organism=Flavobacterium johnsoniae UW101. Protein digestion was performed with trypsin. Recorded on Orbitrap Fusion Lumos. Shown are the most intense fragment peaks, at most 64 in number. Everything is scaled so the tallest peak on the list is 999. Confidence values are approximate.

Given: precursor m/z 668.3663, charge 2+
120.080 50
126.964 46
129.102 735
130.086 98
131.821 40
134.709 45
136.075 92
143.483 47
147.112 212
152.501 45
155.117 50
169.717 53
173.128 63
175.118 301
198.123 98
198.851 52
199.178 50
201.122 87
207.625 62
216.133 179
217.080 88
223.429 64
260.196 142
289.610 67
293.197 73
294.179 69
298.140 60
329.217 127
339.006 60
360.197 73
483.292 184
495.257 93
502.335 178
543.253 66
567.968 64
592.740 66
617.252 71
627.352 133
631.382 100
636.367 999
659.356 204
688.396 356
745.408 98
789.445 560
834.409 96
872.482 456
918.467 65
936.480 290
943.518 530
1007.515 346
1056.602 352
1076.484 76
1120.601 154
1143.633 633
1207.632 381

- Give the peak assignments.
  175.118 = y1 +R, 502.335 = y4 +ITL, 631.382 = y5 +E, 688.396 = y6 +G, 789.445 = y7 +T, 936.480 = y8 +M(+15.99), 1007.515 = y9 +A, 1120.601 = y10 +L, 1207.632 = y11 +S, 216.133 = b2 +KS, 329.217 = b3 +L, 834.409 = b8, 872.482 = y8-CH4SO, 918.467 = y8-H2O, 943.518 = y9-CH4SO, 495.257 = y9-H2O 2+, 1056.602 = y10-CH4SO, 1143.633 = y11-CH4SO, 198.123 = b2-H2O, 483.292 = b5-CH4SO, 636.367 = precursor-CH4SO 2+, 659.356 = precursor-H2O 2+

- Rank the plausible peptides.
  KSLAM(+15.99)TGEITLR [99%]

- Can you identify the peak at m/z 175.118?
  The ion at m/z 175.118 is y1, corresponding to the last residue (R), charge 1+.